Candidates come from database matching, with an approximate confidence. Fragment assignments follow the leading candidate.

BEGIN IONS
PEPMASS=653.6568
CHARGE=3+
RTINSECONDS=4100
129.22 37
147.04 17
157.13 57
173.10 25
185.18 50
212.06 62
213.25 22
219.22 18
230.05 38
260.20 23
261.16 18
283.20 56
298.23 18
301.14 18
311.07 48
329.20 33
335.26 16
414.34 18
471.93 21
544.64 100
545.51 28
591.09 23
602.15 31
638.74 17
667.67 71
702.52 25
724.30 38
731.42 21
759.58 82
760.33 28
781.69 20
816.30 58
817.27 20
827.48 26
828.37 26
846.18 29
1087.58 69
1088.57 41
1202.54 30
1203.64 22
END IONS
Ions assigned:
- 147.04: y1 +K
- 260.20: y2 +L
- 827.48: y7
- 1087.58: y9 +PY
- 1202.54: y10 +D
- 602.15: y10 2+
- 667.67: y11 2+ +M
- 724.30: y12 2+ +I
- 759.58: y13 2+ +A
- 816.30: y14 2+ +I
- 230.05: b3 +GAT
- 329.20: b4 +V
- 301.14: a4
- 129.22: b2 or y1-H2O
- 414.34: a5 or y7 2+
- 544.64: y9 2+ or y14 3+
- 1088.57: y9 M+1
- 1203.64: y10 M+1
Leading candidate: GATVIAIMDPYGHEDELK 0.99
Mods: none | Calculated monoisotopic mass: 1957.9455 Da | Matched intensity: 54% | Bond coverage: 10 of 17 | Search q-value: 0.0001 | Order not shown by the fragments: G1-T3, P10-Y11, G12-E16

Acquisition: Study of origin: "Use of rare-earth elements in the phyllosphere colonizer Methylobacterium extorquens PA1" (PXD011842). Sample species: Methylorubrum extorquens PA1. Experimental condition: strain: PA1; material: bacterial cells; setting: in planta (Arabidopsis thaliana phyllosphere). The peptides result from digestion with trypsin. Which instrument and fragmentation? Orbitrap Fusion and HCD. Expect fragment mass errors of up to 0.5 m/z.